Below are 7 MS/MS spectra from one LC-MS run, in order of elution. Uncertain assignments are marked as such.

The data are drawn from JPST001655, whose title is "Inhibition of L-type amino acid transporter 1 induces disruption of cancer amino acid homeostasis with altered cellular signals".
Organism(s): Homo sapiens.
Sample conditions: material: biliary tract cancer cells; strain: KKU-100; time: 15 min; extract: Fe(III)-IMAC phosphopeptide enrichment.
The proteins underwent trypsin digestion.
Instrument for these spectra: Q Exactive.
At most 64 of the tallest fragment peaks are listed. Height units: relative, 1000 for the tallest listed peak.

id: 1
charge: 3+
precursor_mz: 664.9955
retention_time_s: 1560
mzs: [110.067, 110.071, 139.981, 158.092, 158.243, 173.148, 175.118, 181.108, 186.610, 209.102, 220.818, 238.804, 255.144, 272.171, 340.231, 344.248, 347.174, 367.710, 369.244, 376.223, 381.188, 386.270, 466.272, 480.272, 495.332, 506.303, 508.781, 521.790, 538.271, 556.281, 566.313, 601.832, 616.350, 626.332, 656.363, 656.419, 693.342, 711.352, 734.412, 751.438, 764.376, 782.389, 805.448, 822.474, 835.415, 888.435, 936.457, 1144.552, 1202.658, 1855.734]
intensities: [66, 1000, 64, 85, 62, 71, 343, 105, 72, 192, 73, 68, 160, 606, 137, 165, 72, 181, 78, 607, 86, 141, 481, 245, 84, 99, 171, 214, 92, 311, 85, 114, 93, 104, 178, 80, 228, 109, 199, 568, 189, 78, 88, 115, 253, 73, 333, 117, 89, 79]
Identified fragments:
175.12 y1+
272.17 y2+
386.27 b1+
751.44 b4+
376.22 b4++
822.47 b5+
480.27 b6++
566.31 b8++
1202.66 b9+
601.83 b9++
158.09 y1-NH3+
255.14 y2-NH3+
556.28 y5-H3PO4+
693.34 y6-H3PO4+
347.17 y6-H3PO4++
764.38 y7-H3PO4+
835.42 y8-H3PO4+
936.46 y9-H3PO4+
1144.55 y11-H3PO4+
506.30 b2-NH3+
734.41 b4-NH3+
367.71 b4-NH3++
805.45 b5-NH3+
521.79 b7-H2O++
495.33 a2+
181.11 internal AH-CO
209.10 internal AH
381.19 internal AHTA
110.07 Imm-H
Ranking:
  [TMT6plex]-RHLDAHTAAHSQS[Phospho]PR - 0.90
  [TMT6plex]-RHLDAHTAAHS[Phospho]QSPR - 0.05
Share of listed intensity explained: 74%
Bonds covered: 8 of 14

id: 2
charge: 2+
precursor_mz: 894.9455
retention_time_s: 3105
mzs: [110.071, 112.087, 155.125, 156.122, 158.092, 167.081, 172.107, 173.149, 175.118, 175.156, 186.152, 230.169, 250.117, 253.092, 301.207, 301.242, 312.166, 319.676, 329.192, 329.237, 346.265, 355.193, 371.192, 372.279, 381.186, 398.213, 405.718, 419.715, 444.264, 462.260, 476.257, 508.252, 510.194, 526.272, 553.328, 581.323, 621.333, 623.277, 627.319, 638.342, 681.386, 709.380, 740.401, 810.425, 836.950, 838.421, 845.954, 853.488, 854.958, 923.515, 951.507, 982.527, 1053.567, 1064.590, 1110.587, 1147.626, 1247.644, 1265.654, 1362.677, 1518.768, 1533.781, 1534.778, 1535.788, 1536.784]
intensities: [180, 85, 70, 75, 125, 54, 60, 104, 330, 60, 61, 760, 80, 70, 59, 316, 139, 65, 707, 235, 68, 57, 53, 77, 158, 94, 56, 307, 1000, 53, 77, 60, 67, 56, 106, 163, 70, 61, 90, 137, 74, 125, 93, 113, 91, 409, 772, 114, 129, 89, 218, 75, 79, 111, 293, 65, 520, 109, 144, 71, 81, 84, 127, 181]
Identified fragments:
175.12 y1+
329.19 y3+
329.24 b1+
444.26 b2+
581.32 b3+
638.34 b4+
709.38 b5+
838.42 b6+
951.51 b7+
476.26 b7++
1064.59 b8+
158.09 y1-NH3+
312.17 y3-NH3+
398.21 y4-H3PO4+
526.27 y5-H3PO4+
627.32 y6-H3PO4+
740.40 y7-H3PO4+
853.49 y8-H3PO4+
982.53 y9-H3PO4+
1053.57 y10-H3PO4+
1110.59 y11-H3PO4+
1247.64 y12-H3PO4+
1362.68 y13-H3PO4+
1147.63 b9-H2O+
301.24 a1+
553.33 a3+
681.39 a5+
810.43 a6+
923.52 a7+
845.95 p-H3PO4++
253.09 internal DH
371.19 internal GAEI
510.19 internal ITQS[Phospho]
110.07 Imm-H
112.09 Imm-R-NH3
230.17 intact tag
Ranking:
  [TMT6plex]-VDHGAEIITQS[Phospho]PGR - 0.98
Share of listed intensity explained: 76%
Bonds covered: 10 of 13

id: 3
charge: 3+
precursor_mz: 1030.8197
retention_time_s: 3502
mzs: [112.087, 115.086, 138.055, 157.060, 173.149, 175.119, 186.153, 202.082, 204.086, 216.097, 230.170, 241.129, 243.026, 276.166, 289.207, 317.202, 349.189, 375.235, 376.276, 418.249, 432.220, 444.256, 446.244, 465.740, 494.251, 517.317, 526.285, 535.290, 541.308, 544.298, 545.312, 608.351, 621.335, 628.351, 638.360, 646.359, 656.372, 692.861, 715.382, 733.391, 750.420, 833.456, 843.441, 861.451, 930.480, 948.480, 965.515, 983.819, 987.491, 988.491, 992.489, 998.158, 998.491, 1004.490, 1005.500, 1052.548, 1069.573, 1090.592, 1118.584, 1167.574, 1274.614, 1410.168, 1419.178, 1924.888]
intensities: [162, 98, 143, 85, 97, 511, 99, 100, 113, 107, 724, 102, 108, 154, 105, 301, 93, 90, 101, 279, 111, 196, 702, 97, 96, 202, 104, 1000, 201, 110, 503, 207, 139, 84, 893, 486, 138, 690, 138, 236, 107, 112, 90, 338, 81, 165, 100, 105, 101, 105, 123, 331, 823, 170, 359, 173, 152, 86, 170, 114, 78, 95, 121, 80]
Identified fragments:
175.12 y1+
276.17 y2+
375.24 y3+
317.20 b1+
446.24 b2+
545.31 b3+
646.36 b4+
733.39 b5+
861.45 b6+
948.48 b7+
1005.50 b8+
1118.58 b9+
444.26 y4-H3PO4+
541.31 y5-H3PO4+
638.36 y6-H3PO4+
1069.57 y10-H3PO4+
535.29 y10-H3PO4++
692.86 y13-H3PO4++
628.35 b4-H2O+
715.38 b5-H2O+
843.44 b6-H2O+
930.48 b7-H2O+
987.49 b8-H2O+
289.21 a1+
418.25 a2+
517.32 a3+
833.46 a6+
1090.59 a9+
998.16 p-H3PO4+++
202.08 internal SN
216.10 internal SQ
432.22 internal SSTR
112.09 Imm-R-NH3
230.17 intact tag
988.49 b8-H2O+ isotope
998.49 p-H3PO4+++ isotope
Ranking:
  [TMT6plex]-SEVTSQSGLSNSSDSLDSSTRPPS[Phospho]VTR - 0.90
Share of listed intensity explained: 77%
Bonds covered: 12 of 26

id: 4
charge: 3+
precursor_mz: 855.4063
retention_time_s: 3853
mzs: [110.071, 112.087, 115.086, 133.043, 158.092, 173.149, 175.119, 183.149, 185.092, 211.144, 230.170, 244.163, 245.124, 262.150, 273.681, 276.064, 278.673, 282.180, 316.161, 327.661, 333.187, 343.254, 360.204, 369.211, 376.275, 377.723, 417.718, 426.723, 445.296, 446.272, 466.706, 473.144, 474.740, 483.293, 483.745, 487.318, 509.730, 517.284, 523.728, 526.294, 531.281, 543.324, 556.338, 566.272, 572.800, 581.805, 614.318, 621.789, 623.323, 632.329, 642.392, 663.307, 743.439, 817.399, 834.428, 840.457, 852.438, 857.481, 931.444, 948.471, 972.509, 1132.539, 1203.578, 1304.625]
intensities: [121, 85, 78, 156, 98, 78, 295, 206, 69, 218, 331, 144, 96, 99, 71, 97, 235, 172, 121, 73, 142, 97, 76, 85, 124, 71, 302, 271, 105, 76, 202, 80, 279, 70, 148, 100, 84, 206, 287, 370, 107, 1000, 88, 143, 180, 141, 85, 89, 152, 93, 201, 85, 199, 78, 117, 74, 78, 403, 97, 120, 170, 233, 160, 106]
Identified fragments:
175.12 y1+
262.15 y2+
333.19 y3+
446.27 y4+
543.32 y5+
642.39 y6+
743.44 y7+
857.48 y8+
972.51 y9+
1132.54 y10+
1203.58 y11+
1304.63 y12+
487.32 b2+
244.16 b2++
327.66 b3++
466.71 b5++
523.73 b6++
158.09 y1-NH3+
245.12 y2-NH3+
316.16 y3-NH3+
526.29 y5-NH3+
840.46 y8-NH3+
556.34 b3-H3PO4+
278.67 b3-H3PO4++
360.20 b4-H3PO4++
834.43 b5-H3PO4+
417.72 b5-H3PO4++
948.47 b6-H3PO4+
474.74 b6-H3PO4++
531.28 b7-H3PO4++
581.81 b8-H3PO4++
621.79 b8-H2O++
632.33 b9-H3PO4++
183.15 internal PL-CO
211.14 internal PL
276.06 internal C[Carbamidomethyl]D
282.18 internal PLA
369.21 internal PLAS
112.09 Imm-R-NH3
133.04 Imm-C(cam)
230.17 intact tag
Ranking:
  [TMT6plex]-TRS[Phospho]YDNLTTAC[Carbamidomethyl]DNTVPLASR - 0.98
Share of listed intensity explained: 75%
Bonds covered: 16 of 19

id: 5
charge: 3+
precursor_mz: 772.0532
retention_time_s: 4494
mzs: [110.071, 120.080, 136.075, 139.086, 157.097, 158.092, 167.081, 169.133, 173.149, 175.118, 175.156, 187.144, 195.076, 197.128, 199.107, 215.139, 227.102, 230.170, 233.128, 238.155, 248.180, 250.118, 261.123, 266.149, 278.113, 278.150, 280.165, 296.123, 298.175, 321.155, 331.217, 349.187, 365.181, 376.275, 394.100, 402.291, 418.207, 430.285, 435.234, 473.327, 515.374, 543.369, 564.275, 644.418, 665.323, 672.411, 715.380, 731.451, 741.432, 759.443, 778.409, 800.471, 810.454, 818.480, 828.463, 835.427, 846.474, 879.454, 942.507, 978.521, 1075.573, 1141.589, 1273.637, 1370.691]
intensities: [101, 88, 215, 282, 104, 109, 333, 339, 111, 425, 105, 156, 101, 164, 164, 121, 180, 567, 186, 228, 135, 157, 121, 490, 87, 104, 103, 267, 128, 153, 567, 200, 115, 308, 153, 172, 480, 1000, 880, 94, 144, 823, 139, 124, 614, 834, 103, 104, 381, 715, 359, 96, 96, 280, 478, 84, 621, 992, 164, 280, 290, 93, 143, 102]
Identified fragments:
175.12 y1+
435.23 y3+
564.28 y4+
665.32 y5+
778.41 y6+
879.45 y7+
978.52 y8+
1075.57 y9+
331.22 b1+
430.29 b2+
543.37 b3+
672.41 b4+
759.44 b5+
846.47 b6+
158.09 y1-NH3+
321.16 y2-NH3+
418.21 y3-NH3+
1273.64 y11-H3PO4+
1370.69 y12-H3PO4+
741.43 b5-H2O+
828.46 b6-H2O+
1141.59 b9-H3PO4+
402.29 a2+
515.37 a3+
644.42 a4+
731.45 a5+
818.48 a6+
169.13 internal PV-CO
187.14 internal TI-CO
197.13 internal PV
199.11 internal PE-CO
215.14 internal TI
227.10 internal PE
233.13 internal PY-CO
261.12 internal PY
280.17 internal PVT-H2O
298.18 internal PVT
394.10 internal PES[Phospho]
136.08 Imm-Y
230.17 intact tag
Ranking:
  [TMT6plex]-TVIESSPES[Phospho]PVTITEPYR - 0.98
Share of listed intensity explained: 78%
Bonds covered: 14 of 17

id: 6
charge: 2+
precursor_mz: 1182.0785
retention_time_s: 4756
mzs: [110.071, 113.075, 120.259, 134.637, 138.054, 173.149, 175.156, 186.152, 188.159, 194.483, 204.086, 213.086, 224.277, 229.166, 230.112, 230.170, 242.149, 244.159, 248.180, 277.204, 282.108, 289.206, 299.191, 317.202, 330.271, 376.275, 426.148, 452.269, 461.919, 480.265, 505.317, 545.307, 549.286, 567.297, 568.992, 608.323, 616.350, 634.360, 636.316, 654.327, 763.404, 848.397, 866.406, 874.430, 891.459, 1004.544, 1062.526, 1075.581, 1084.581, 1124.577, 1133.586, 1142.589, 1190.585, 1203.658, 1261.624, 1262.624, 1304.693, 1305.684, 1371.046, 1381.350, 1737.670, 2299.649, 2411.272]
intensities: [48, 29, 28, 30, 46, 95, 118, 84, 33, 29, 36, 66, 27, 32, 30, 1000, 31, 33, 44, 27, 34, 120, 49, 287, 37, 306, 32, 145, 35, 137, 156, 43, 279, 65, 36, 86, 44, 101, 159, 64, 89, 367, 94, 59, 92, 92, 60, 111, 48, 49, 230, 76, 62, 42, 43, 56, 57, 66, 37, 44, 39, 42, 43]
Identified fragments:
376.28 y1+
505.32 y2+
634.36 y3+
763.40 y4+
891.46 y5+
1004.54 y6+
1075.58 y7+
1304.69 y9+
317.20 b1+
480.27 b2+
567.30 b3+
616.35 y3-H2O+
874.43 y5-NH3+
549.29 b3-H2O+
636.32 b4-H3PO4+
848.40 b6-H3PO4+
1062.53 b8-H3PO4+
1190.59 b9-H3PO4+
1261.62 b10-H3PO4+
289.21 a1+
452.27 a2+
213.09 internal PD
230.11 internal TQ
242.15 internal IQ
230.17 intact tag
1262.62 b10-H3PO4+ isotope
Ranking:
  [TMT6plex]-SYSS[Phospho]PDITQAIQEEEK[TMT6plex] - 0.50
  [TMT6plex]-SYSSPDIT[Phospho]QAIQEEEK[TMT6plex] - 0.45

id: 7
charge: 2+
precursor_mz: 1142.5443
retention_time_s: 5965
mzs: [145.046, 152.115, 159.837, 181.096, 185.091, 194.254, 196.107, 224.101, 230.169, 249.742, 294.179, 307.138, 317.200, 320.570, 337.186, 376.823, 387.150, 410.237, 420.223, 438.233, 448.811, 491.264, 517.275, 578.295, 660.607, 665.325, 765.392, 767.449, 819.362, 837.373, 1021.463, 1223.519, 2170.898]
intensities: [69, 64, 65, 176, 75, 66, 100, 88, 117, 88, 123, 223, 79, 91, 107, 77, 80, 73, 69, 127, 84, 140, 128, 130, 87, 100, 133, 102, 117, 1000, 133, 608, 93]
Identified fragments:
317.20 b1+
491.26 b3+
578.30 b4+
665.33 b5+
837.37 b7+
1021.46 b9+
1223.52 b11+
819.36 b7-H2O+
185.09 internal PS
387.15 internal DPSS
230.17 intact tag
Ranking:
  [TMT6plex]-SSSSSGDPSSDPLGS[Phospho]PTLLAL - 0.80
  [TMT6plex]-SSSSSGDPSSDPLGSPT[Phospho]LLAL - 0.05